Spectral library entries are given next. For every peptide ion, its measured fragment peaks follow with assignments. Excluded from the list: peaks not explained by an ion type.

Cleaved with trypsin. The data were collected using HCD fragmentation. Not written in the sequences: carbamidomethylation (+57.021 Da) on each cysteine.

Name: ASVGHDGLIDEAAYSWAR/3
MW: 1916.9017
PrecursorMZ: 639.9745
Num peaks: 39
158.092 31 y1-NH3
159.076 65 b2
159.092 92 imm W
175.119 184 y1
207.112 74 int. AY-CO
217.081 68 int. DE-CO
229.117 70 int. ID
235.109 21 int. AY
240.135 21 b3-H2O
245.077 325 int. DE
246.157 84 y2
251.103 27 int. YS
258.146 22 b3
274.119 34 int. SW
316.113 118 int. DEA
415.210 35 y3-NH3
432.236 239 y3
452.227 112 b5
483.239 128 b10(2+)
519.268 758 y4
547.762 32 b11(2+)
567.252 76 b6
583.277 23 b12(2+)
624.272 129 b7
682.331 999 y5
719.352 90 b8-H2O
736.348 22 y6-NH3
737.358 649 b8
753.368 929 y6
824.406 440 y7
832.436 29 b9-H2O
850.444 284 b9
935.433 83 y8-H2O
953.446 114 y8
965.468 365 b10
1068.467 194 y9
1094.514 230 b11
1165.548 35 b12
1236.581 69 b13
Estimated confidence: very strong, 99%

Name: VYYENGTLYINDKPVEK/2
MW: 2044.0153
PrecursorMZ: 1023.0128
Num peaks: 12
235.144 877 a2
263.138 999 b2
276.155 180 y2
293.114 367 int. YE
472.277 820 y4
600.374 748 y5
829.442 739 y7
942.527 285 y8
1105.593 338 y9
1218.681 528 y10
1376.749 829 y12
1619.805 280 y14
Estimated confidence: very strong, 99%